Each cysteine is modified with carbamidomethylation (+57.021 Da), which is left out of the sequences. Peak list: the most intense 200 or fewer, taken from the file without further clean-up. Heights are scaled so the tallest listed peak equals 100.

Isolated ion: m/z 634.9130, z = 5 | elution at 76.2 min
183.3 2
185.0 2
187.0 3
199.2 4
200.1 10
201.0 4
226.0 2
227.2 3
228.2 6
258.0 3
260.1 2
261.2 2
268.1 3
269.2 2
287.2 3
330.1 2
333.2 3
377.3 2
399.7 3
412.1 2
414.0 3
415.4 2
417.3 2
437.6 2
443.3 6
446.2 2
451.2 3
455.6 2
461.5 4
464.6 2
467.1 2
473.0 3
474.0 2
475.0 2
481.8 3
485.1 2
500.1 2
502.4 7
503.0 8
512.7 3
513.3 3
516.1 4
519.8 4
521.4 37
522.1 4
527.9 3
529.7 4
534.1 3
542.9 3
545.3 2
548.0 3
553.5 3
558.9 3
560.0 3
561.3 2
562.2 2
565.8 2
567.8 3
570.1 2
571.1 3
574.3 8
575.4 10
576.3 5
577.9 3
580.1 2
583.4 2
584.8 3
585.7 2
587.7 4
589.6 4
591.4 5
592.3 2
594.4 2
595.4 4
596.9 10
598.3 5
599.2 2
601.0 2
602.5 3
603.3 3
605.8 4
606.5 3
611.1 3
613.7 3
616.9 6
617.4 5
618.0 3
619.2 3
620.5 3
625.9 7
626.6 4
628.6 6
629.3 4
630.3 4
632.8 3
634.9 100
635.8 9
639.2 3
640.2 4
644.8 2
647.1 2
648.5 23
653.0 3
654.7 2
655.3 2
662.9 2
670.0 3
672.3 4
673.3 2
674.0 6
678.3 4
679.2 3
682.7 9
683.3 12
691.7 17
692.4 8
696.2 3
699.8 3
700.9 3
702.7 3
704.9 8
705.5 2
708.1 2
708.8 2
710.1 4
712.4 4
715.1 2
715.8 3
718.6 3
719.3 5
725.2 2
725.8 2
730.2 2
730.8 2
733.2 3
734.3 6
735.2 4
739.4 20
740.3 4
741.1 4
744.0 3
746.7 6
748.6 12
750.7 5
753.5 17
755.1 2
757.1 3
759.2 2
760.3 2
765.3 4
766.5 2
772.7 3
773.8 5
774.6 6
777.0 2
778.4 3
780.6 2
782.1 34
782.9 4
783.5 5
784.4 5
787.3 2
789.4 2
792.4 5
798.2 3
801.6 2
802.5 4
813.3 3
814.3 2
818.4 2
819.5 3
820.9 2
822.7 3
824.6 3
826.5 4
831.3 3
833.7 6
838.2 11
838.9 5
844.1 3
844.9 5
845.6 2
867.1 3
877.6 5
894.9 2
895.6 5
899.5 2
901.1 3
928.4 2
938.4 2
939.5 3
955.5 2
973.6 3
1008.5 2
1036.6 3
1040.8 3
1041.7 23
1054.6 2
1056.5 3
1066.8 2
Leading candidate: ATPEHFHMQSESLIGPLMQTISHQHWK (prob. 99%)
Modified residues: none | Formula: C141H212N40O40S2 | Theoretical neutral mass: 3169.5226 Da | Error: +1.9 ppm | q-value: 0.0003 | From protein: Dynein axonemal assembly factor 5 (Dnaaf5, B9EJR8) | Organism: Mus musculus | Precursor neutral mass: 3169.529 Da
Assignments: y2 333.2, y4 598.3, y4 iso1 599.2, b11++ or y10++ 648.5, b6 683.3, b12++ 691.7, b13-H2O++ 739.4, b13++ 748.6, y12++ 753.5, y13++ 782.1, b15++ 833.7, y14++ 838.2, y8 1036.6

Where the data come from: The sample originates from Mus musculus. Conditions of this sample: material: oncogene-expressing (E1A, HRas G12V) mouse embryonic fibroblasts; genotype: control shRNA (Renilla); medium: DMEM with 10% FBS. Digestion protease: trypsin. How were the spectra acquired? On Orbitrap Eclipse, using HCD. Low-resolution MS/MS; allow 0.5 m/z on fragment masses.